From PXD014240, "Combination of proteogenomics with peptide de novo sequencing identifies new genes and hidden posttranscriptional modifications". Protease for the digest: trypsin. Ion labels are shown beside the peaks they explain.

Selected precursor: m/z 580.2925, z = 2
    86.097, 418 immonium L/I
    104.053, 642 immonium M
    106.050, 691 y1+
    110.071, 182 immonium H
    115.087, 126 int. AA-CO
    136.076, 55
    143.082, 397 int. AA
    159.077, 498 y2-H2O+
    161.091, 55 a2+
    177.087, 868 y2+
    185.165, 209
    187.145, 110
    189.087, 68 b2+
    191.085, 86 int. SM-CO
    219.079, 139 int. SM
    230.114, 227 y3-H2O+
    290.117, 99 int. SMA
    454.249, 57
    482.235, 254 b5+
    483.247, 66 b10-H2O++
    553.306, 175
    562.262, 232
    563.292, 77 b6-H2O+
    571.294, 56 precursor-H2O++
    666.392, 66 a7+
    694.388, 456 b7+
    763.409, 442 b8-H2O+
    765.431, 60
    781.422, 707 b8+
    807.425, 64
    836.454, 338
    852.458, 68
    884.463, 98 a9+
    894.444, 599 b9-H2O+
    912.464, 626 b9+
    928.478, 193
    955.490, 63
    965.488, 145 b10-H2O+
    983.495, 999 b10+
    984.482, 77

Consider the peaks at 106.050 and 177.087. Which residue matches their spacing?
A residue mass of 71.037, that of alanine (A), matches the observed gap of 71.037.

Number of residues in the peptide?
Its length is 12 residues.

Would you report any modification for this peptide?
No, none.

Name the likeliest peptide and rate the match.
STGVHVLSMAAS
Posterior probability: 99%
Other contenders: none found

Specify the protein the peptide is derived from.
Fruit body lectin homologue (tap1, Q50IV4), residues 37 to 48.

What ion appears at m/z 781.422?
The peak at m/z 781.422 belongs to b8+, i.e. the first 8 residues (STGVHVLS), charge 1+.

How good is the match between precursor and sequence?
Since the calculated m/z is 580.2924, the error works out to +0.1 ppm.

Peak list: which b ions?
b2, b5, b7, b8, b9 and b10.